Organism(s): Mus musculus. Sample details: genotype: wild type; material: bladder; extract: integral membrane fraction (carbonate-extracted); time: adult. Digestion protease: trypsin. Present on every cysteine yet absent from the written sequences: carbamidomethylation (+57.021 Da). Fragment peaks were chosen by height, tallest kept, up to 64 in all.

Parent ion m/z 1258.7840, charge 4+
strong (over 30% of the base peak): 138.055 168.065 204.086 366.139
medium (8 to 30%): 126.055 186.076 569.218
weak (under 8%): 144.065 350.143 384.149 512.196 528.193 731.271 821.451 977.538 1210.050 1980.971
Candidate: unknown